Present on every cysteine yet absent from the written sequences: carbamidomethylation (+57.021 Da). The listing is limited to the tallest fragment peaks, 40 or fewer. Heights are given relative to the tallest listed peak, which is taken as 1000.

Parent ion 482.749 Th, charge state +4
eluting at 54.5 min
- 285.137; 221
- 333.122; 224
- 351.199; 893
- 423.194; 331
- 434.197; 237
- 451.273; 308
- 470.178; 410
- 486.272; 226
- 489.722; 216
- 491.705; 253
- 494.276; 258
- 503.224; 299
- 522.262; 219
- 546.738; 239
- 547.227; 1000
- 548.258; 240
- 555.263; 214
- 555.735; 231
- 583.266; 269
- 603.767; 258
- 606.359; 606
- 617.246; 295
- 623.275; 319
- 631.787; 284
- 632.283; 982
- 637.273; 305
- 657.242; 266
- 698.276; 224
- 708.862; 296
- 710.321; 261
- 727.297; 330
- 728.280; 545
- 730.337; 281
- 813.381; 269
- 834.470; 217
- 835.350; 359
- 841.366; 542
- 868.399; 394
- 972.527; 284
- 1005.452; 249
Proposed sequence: VQFHTCAIHDLGVVFGK (high, 90%)
Molecular formula: C88H134N24O23S
Backbone bonds with an ion: 5 of 16
Protein: Tensin-1 (TNS1, Q9HBL0)
Assigned peaks:
- 285.137; 221 (none)
- 333.122; 224 (none)
- 351.199; 893 (y3+)
- 423.194; 331 (none)
- 434.197; 237 (none)
- 451.273; 308 (none)
- 470.178; 410 (none)
- 486.272; 226 (y9++)
- 489.722; 216 (none)
- 491.705; 253 (none)
- 494.276; 258 (none)
- 503.224; 299 (none)
- 522.262; 219 (none)
- 546.738; 239 (none)
- 547.227; 1000 (none)
- 548.258; 240 (none)
- 555.263; 214 (none)
- 555.735; 231 (none)
- 583.266; 269 (none)
- 603.767; 258 (none)
- 606.359; 606 (y6+)
- 617.246; 295 (none)
- 623.275; 319 (none)
- 631.787; 284 (none)
- 632.283; 982 (none)
- 637.273; 305 (none)
- 657.242; 266 (none)
- 698.276; 224 (none)
- 708.862; 296 (y13++)
- 710.321; 261 (none)
- 727.297; 330 (none)
- 728.280; 545 (none)
- 730.337; 281 (none)
- 813.381; 269 (none)
- 834.470; 217 (y8+)
- 835.350; 359 (none)
- 841.366; 542 (none)
- 868.399; 394 (none)
- 972.527; 284 (none)
- 1005.452; 249 (none)

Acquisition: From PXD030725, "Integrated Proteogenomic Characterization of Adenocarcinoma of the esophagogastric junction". Taxonomy: Homo sapiens. Sample details: material: esophagogastric junction tissue. Digestion enzyme: trypsin. Recorded on autoflex.